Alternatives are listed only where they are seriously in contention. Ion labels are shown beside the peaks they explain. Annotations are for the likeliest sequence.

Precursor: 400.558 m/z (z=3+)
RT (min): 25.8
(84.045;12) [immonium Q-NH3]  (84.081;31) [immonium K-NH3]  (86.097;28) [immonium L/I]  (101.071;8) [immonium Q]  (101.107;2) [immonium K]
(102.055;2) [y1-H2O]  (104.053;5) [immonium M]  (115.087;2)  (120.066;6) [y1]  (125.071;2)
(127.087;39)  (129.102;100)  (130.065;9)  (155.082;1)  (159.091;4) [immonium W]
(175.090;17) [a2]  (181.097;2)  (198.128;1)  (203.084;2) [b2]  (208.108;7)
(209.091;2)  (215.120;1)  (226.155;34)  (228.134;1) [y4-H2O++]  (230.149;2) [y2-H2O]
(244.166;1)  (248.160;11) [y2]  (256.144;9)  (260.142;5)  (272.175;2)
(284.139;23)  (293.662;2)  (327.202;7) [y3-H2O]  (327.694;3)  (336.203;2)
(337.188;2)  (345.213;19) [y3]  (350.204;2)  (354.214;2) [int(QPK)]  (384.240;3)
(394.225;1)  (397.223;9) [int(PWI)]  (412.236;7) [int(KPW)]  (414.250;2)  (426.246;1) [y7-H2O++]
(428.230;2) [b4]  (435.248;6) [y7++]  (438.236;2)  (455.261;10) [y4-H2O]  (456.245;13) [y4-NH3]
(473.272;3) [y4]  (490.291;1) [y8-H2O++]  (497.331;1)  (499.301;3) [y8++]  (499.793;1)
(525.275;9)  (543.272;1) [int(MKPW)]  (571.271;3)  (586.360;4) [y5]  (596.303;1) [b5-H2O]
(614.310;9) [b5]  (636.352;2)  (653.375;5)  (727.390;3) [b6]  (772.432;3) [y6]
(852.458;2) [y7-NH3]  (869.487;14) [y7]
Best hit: AMKPWIQPKT
Match probability: 0.99
Calculated mass: 1198.6533 Da
Matched intensity: 47%
From protein: Alpha-S2-casein (CSN1S2, P02663)
Location: 204-213
Taxon: Bos taurus
Neutral mass: 1198.652 Da

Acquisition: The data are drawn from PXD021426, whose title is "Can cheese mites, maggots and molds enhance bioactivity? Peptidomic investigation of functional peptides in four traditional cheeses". Organisms in this study: Bos taurus and Ovis aries. The sample: material: cheese; extract: water extract, Folch upper phase, C18 SPE peptides. Proteolysis was carried out with trypsin. The mass spectrometer was Q Exactive.